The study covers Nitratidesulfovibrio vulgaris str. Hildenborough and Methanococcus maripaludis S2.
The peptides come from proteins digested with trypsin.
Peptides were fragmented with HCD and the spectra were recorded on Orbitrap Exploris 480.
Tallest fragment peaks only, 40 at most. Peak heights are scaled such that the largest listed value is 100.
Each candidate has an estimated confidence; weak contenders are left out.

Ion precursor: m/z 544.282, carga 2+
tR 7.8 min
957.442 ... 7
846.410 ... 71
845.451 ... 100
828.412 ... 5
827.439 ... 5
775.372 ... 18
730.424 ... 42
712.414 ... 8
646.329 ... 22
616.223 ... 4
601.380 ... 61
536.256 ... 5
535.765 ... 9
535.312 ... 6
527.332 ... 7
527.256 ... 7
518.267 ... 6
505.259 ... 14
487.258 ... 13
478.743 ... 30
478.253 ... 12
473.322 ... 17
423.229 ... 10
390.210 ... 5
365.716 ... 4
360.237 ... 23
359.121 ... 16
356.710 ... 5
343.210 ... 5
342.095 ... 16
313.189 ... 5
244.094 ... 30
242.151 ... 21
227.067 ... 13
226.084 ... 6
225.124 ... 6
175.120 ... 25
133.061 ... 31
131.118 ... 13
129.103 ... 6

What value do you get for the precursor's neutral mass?
1086.549 Da, which is the difference m/z − 1.00728 multiplied by 2.

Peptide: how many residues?
11 amino acid residues.

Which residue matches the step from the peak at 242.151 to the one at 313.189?
Difference 71.038, in line with alanine (A) (residue mass 71.037).

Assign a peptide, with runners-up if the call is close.
LQAEGAQSAGR - confident

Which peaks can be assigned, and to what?
y1	175.12
y4	390.21
y5	518.27
y7	646.33
y8	775.37
y9	846.41
b2	242.15
b3	313.19
y10-17	957.44
b2-17	225.12
precursor-17^2	535.77

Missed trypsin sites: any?
Missed cleavages: none.

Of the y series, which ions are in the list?
y1, y4, y5, y7, y8 and y9.

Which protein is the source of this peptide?
Adenylate cyclase (DVU_1600, Q72BN5, Nitratidesulfovibrio vulgaris), residues 21 to 31.

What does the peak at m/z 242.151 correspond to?
The peak at m/z 242.151 comes from b2, that is, the first 2 residues (LQ), charge 1+.